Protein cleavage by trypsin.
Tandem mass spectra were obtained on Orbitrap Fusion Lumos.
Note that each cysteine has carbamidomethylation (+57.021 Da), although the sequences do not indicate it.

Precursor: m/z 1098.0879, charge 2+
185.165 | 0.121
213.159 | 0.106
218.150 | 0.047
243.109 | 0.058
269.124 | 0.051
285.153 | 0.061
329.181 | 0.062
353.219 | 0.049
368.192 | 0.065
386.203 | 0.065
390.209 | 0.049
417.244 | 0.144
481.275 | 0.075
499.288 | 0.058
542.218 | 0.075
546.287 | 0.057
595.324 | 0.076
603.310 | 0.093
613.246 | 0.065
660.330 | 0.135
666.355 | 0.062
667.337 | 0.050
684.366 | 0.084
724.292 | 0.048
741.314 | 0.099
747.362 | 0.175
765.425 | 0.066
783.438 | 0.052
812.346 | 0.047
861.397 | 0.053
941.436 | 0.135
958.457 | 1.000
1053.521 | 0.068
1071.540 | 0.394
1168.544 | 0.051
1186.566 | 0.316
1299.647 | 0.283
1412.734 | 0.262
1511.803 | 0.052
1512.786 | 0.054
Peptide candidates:
  LVGQGASAVLLDLPNSGGEAQAK, probability 0.99
Chemical formula: C94H159N27O33
Theoretical neutral mass: 2194.1594 Da
Mass error: +0.9 ppm
Explained intensity: 84%
Backbone bonds with an ion: 14 of 22
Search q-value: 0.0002
Peak assignments: 218.150: y2, 417.244: y4, 546.287: y5, 603.310: y6, 660.330: y7, 747.362: y8, 861.397: y9, 958.457: y10, 1071.540: y11, 1186.566: y12, 1299.647: y13, 1412.734: y14, 1511.803: y15, 213.159: b2, 684.366: b8, 783.438: b9, 329.181: y3-NH3, 941.436: y10-NH3, 1053.521: y11-H2O, 595.324: b7-H2O, 666.355: b8-H2O, 667.337: b8-NH3, 765.425: b9-H2O, 185.165: a2, 243.109: int GQG, 285.153: int VGQ, 542.218: int PNSGGE